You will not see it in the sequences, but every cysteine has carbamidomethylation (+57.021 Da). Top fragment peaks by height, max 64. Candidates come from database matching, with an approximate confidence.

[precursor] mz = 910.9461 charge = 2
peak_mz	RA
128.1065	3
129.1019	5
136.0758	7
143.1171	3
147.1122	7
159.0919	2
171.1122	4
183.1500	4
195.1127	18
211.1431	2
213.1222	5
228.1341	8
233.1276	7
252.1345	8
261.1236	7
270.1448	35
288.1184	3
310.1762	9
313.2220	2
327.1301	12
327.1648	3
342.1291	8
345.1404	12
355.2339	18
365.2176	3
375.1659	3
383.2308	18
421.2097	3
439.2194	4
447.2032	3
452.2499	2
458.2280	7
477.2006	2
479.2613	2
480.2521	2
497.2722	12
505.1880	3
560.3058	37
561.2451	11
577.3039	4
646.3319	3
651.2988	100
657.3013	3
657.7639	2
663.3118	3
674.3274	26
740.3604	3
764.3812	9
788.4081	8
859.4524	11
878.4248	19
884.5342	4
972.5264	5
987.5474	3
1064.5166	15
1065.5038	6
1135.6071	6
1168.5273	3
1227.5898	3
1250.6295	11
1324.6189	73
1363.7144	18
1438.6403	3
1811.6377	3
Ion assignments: y5 = 651.30, y10 = 1324.62, b3 = 270.14, int. PYWNI = 674.33, y7 = 878.42, a4 = 355.23, b2-H2O = 195.11, b4 = 383.23, y8 = 1064.52, b5 = 497.27, b11-NH3 = 1250.63, int. NPYW = 561.25, y6 = 764.38, y2 = 310.18, int. LN = 228.13, b3-H2O = 252.13, int. PDE = 342.13, imm. Y = 136.08, int. PY-CO = 233.13, int. PY = 261.12, y1 = 147.11, y1-H2O = 129.10, b2 = 213.12, b6-NH3 = 577.30, int. IP-CO = 183.15, y3 = 439.22, int. GL = 171.11, b4-H2O = 365.22, a1 = 128.11, int. GL-CO = 143.12, y3-H2O = 421.21, int. NPY = 375.17, b7-NH3 = 740.36, int. PYW = 447.20, int. IP = 211.14, b5-H2O = 479.26, imm. W = 159.09
Rank 1: (ac)-LGGLNPYWNIPDEYK
Match confidence: more likely than not, 70%
Other candidates: something else, less likely, 30%
Measured neutral mass: 1819.878 Da

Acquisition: Taxon: Flavobacterium johnsoniae. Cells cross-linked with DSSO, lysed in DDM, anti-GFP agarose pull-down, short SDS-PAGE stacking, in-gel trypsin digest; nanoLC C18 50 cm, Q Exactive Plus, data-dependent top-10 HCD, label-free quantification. Proteins were digested with trypsin. MS used: Q Exactive Plus. The software merged each recognised isotope cluster into one peak at charge 1.